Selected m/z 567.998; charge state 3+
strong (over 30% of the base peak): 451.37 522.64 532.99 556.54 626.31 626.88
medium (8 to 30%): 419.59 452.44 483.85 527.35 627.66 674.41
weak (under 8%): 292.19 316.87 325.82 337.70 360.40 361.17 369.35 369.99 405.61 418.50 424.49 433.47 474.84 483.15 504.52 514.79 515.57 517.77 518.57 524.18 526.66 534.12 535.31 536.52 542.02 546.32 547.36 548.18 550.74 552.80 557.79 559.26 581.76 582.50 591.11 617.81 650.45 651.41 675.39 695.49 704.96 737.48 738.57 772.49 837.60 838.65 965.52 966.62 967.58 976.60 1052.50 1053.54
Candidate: (+304.21)-LQQYQSQAK(+304.21) 99%
Molecular formula: C63[13C]14H126N16[15N]4O22; Calculated monoisotopic mass: 1700.9707 Da; Backbone bonds with an ion: 6 of 8; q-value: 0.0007; Observed mass: 1700.972 Da; Specificity: one end was not made by the enzyme; Order not fixed by the main ion series: L1-Q2, Q7-A8
Peak identities:
325.82	y3^2
369.35	y4^2
419.59	b4^2
451.37	y1
452.44	y1 13C
514.79	y6^2
517.77	b6-18^2
546.32	b2
626.31	b8^2
650.45	y3
651.41	y3 13C
674.41	b3
675.39	b3 13C
737.48	y4
738.57	y4 13C
837.60	b4
838.65	b4 13C
965.52	b5

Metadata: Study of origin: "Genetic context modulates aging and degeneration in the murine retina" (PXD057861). The analysed material came from Mus musculus. Sample conditions: material: retina; mixed conditions: nine mouse strains at 4, 12 and 18 months, both sexes, plus pooled carrier channel. Protein cleavage by trypsin. MS/MS on Orbitrap Eclipse, fragmentation by CID. Low-resolution MS/MS; allow 0.5 m/z on fragment masses.